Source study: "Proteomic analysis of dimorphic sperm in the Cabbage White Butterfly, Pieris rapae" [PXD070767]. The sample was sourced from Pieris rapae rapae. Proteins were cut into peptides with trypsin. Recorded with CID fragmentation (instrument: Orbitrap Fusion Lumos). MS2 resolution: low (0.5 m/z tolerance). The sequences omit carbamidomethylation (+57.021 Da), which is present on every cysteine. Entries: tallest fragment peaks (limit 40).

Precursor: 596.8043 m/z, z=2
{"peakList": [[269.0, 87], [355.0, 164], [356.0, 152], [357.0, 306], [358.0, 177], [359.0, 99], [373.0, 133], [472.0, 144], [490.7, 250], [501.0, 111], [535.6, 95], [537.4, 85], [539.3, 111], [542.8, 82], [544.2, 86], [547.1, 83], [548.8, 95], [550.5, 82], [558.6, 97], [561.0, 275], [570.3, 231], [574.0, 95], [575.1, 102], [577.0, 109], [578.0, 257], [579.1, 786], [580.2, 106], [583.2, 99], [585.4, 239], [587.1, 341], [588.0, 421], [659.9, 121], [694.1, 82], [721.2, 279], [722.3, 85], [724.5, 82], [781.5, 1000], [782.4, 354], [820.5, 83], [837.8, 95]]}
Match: DPCVFNSIIK, probability 98%
Modifications: only the fixed ones; Calculated mass: 1191.5958 Da; Precursor error: -1.5 ppm; Intensity explained: 23%; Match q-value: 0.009
Fragment ions:
355.0	b(3)-H2O or y(3)-H2O
373.0	b(3) or y(3)
472.0	b(4)
490.7	y(8)^2+
539.3	y(9)^2+
574.0	y(5)
588.0	precursor-H2O^2+
721.2	y(6)
722.3	y(6) isotope
820.5	y(7)